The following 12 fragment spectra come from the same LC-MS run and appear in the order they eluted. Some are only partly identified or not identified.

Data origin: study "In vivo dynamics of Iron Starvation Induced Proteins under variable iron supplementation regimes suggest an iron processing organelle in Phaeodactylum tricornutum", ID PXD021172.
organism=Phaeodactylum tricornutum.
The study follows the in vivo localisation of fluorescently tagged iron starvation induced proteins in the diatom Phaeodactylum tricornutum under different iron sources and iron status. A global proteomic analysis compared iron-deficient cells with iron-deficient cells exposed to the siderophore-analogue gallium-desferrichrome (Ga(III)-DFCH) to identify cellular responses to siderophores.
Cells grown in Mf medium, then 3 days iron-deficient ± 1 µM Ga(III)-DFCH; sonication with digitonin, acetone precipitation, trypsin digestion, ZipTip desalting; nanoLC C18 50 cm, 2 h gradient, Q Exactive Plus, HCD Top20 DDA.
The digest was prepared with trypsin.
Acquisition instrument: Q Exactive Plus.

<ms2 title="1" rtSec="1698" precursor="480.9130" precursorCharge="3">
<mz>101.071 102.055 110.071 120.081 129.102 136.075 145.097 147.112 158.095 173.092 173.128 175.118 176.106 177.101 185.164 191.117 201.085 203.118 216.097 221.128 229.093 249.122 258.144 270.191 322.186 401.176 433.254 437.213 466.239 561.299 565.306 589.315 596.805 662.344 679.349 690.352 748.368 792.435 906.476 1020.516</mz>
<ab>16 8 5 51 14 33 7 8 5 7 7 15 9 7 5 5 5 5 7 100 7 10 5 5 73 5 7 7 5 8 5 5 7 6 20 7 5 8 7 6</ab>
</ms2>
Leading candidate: TFATNNINKDFR [99%]
Fragment annotation: y1 175.118 | y2 322.186 | y3 437.213 | y4 565.306 | y5 679.349 | y6 792.435 | y7 906.476 | y8 1020.516 | y10^2 596.805 | b2 249.122 | a2 221.128 | AT-28 internal 145.097 | AT internal 173.092 | TN internal 216.097 | NN internal 229.093 | ATNN internal 401.176 | immonium F 120.081

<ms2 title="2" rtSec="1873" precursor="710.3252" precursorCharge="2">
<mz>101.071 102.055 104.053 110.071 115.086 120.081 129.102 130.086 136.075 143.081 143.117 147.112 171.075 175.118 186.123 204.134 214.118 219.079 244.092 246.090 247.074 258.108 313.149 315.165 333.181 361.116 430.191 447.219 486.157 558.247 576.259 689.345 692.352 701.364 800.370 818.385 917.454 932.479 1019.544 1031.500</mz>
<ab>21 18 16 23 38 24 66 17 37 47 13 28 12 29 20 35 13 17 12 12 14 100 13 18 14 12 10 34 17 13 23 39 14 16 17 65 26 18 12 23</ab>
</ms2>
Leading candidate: AADMNVELENEGK [99%]
Fragment annotation: y1 147.112 | y2 204.134 | y4 447.219 | y5 576.259 | y6 689.345 | y7 818.385 | y8 917.454 | y9 1031.500 | b2 143.081 | b3 258.108 | y1-18 129.102 | y1-17 130.086 | y2-18 186.123 | y3-18 315.165 | y4-17 430.191 | y5-18 558.247 | y7-18 800.370 | a2 115.086 | NV internal 214.118 | DM-28 internal 219.079 | EN internal 244.092 | MN internal 246.090 | DM internal 247.074 | DMN internal 361.116 | immonium E 102.055 | immonium M 104.053

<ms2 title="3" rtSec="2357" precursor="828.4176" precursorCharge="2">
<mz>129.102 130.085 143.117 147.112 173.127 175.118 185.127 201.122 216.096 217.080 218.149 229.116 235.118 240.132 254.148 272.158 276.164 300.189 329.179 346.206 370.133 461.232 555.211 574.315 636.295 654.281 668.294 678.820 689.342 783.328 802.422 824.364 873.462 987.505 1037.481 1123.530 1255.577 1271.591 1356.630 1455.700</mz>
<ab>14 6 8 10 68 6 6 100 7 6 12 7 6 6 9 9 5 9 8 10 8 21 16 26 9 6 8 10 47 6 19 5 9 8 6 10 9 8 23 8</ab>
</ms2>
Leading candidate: ALSIPHNVAGNFGAC(cam)K [90%]
Fragment annotation: y1 147.112 | y8 824.364 | y10 1037.481 | y12 1271.591 | y12^2 636.295 | b2 185.127 | b3 272.158 | y1-18 129.102 | y1-17 130.085 | b3-18 254.148

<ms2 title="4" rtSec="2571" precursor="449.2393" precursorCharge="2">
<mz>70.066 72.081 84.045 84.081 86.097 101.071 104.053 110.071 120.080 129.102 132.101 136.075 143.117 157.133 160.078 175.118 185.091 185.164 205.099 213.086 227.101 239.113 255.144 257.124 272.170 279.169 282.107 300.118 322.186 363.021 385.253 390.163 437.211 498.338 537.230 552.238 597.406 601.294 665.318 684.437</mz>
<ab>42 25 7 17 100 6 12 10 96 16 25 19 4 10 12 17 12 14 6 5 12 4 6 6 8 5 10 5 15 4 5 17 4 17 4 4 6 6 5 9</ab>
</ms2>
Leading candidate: KTPEYFL [85%]
Fragment annotation: y1 132.101 | y2 279.169 | b5-18 601.294 | PE internal 227.101 | PEY internal 390.163 | immonium P 70.066 | immonium E-18 84.045 | immonium K-17 84.081 | immonium L/I 86.097 | immonium F 120.080 | immonium Y 136.075

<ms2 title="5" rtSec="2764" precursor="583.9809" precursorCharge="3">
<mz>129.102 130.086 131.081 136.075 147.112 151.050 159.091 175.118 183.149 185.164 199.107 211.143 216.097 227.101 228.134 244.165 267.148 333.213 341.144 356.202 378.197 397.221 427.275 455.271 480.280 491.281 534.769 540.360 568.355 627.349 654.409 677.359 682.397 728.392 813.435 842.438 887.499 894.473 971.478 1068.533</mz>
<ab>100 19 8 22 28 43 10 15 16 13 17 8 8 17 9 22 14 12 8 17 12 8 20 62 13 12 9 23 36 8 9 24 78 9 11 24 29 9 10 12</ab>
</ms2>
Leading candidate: RQAVINPENTFFSVK [99%]
Fragment annotation: y1 147.112 | y3 333.213 | y4 480.280 | y5 627.349 | y6 728.392 | y7 842.438 | y8 971.478 | y9 1068.533 | y9^2 534.769 | b3 356.202 | b4 455.271 | b5 568.355 | b6 682.397 | y1-18 129.102 | y1-17 130.086 | a4 427.275 | a5 540.360 | PE-28 internal 199.107 | NT internal 216.097 | PE internal 227.101 | IN internal 228.134 | NPE internal 341.144

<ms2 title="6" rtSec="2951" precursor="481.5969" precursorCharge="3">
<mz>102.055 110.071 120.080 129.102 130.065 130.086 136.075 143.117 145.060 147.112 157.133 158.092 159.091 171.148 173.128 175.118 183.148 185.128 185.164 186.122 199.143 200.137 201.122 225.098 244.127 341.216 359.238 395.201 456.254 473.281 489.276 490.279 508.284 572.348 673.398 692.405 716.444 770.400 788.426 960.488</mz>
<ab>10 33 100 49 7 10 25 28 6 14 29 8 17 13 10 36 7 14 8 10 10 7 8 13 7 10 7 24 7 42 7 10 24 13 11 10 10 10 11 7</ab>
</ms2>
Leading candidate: HSVALFDTVNALR [99%]
Fragment annotation: y1 175.118 | y3 359.238 | y4 473.281 | y5 572.348 | y6 673.398 | y7 788.426 | b2 225.098 | b4 395.201 | b5 508.284 | y1-17 158.092 | y4-17 456.254 | b5-18 490.279 | AL-28 internal 157.133 | TV-28 internal 173.128 | AL internal 185.128 | TV internal 201.122 | immonium H 110.071 | immonium F 120.080

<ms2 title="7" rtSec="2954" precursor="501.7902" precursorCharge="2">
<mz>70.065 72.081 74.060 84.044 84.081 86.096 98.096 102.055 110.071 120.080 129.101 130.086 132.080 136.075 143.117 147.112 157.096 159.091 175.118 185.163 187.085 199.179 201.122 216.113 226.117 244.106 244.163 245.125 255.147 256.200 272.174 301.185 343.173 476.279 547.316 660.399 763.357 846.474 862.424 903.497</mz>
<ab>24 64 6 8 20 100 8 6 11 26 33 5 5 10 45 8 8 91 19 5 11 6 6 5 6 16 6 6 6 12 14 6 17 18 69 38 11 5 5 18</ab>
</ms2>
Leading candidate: VGWIATLSR [99%]
Fragment annotation: y1 175.118 | y4 476.279 | y5 547.316 | y6 660.399 | y7 846.474 | y8 903.497 | b2 157.096 | b3 343.173 | y2-17 245.125 | a2 129.101 | LS internal 201.122 | GW-28 internal 216.113 | GW internal 244.106 | immonium V 72.081 | immonium T 74.060 | immonium L/I 86.096 | immonium W 159.091

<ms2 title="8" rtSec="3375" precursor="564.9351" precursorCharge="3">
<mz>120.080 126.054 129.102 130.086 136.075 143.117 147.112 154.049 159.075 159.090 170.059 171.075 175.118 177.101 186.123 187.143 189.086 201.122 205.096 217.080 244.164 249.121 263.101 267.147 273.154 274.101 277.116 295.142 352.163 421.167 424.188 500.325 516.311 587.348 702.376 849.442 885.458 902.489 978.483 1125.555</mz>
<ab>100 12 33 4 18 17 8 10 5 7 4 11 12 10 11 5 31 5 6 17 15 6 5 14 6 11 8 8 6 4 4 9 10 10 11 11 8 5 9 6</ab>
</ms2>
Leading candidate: SEGFFFEFDASGKPK [99%]
Fragment annotation: y1 147.112 | y2 244.164 | y5 516.311 | y6 587.348 | y7 702.376 | y8 849.442 | y9 978.483 | y10 1125.555 | b2 217.080 | b3 274.101 | b4 421.167 | y1-18 129.102 | y1-17 130.086 | a2 189.086 | AS internal 159.075 | GF-28 internal 177.101 | GK internal 186.123 | GF internal 205.096 | FE-28 internal 249.121 | FD internal 263.101 | FF-28 internal 267.147 | SGK internal 273.154 | FE internal 277.116 | FF internal 295.142 | GFF internal 352.163 | immonium F 120.080

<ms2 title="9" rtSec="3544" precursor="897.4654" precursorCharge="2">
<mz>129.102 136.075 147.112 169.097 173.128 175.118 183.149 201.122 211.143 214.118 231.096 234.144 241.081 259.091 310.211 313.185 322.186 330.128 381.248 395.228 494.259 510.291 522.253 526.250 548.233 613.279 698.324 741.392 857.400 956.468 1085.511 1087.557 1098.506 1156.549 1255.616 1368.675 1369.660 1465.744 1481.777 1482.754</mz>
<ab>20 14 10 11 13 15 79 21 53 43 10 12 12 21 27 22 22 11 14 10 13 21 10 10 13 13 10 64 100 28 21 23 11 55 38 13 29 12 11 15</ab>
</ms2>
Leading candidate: VNVIGTLNVADVC(cam)YTR [90%]
Fragment annotation: y1 175.118 | y5 698.324 | b2 214.118 | b3 313.185 | immonium Y 136.075

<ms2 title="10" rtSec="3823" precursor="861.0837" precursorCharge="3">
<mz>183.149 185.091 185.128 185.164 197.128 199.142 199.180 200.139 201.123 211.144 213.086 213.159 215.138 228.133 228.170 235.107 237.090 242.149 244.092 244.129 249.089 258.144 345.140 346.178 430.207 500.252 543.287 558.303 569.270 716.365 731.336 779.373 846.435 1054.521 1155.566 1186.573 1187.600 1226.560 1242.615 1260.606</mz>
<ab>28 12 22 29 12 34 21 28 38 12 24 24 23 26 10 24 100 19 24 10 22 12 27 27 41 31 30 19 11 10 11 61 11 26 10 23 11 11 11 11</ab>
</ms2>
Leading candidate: VVM(ox)TASGSVTGADFSTFKPGFQIAM(ox) [90%]
Fragment annotation: y2 237.090 | y7 779.373 | y11 1242.615 | b2 199.142 | b3 346.178 | b5-18 500.252 | b8-18 731.336 | GAD internal 244.092 | GSV internal 244.129 | VTG internal 258.144 | TGAD internal 345.140 | PGFQ internal 430.207 | PGFQI internal 543.287

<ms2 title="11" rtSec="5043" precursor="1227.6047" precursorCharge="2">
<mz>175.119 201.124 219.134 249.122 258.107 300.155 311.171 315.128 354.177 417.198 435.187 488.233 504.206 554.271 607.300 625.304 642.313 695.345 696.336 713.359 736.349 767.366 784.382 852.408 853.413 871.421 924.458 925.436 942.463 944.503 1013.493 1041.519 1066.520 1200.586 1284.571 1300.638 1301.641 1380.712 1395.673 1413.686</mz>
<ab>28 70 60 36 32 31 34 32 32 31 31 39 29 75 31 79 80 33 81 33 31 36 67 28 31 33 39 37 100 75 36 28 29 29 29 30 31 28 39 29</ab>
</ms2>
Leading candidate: QKDQAAAASAAADTISTLDAFTSSL [90%]
Fragment annotation: y2 219.134 | y5 554.271 | y10 1041.519 | b6 642.313 | b7 713.359 | b8 784.382 | b9 871.421 | b10 942.463 | b11 1013.493 | b14 1300.638 | b15 1413.686 | y2-18 201.124 | y6-18 607.300 | b3-18 354.177 | b6-17 625.304 | b7-18 695.345 | b7-17 696.336 | b8-17 767.366 | b9-18 853.413 | b10-18 924.458 | b10-17 925.436 | b12-18 1066.520 | b15-18 1395.673 | FT internal 249.122 | AAD internal 258.107 | LDA internal 300.155 | DQA internal 315.128 | DTIS internal 417.198 | DAFT internal 435.187 | b14+i 1301.641

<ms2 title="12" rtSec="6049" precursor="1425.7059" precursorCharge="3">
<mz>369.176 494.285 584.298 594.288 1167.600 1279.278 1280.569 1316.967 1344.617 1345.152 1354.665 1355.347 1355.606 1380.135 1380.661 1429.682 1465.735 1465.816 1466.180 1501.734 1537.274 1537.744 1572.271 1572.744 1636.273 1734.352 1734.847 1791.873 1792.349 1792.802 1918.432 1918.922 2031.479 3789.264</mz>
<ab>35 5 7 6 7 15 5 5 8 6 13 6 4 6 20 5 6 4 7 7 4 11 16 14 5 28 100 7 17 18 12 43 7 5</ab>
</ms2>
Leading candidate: ITPQPGVDPVEAAAAVAGESSTATWTVVWTDLLTAC(cam)DRYR [60%]
Fragment annotation: y3 494.285 | y9 1167.600 | y9^2 584.298 | y23^2 1344.617 | y24^2 1380.135 | y25^2 1429.682 | y30^2 1636.273 | y32^2 1734.352 | y33^2 1791.873 | y36^2 1918.432 | y32^2+i 1734.847 | y36^2+i 1918.922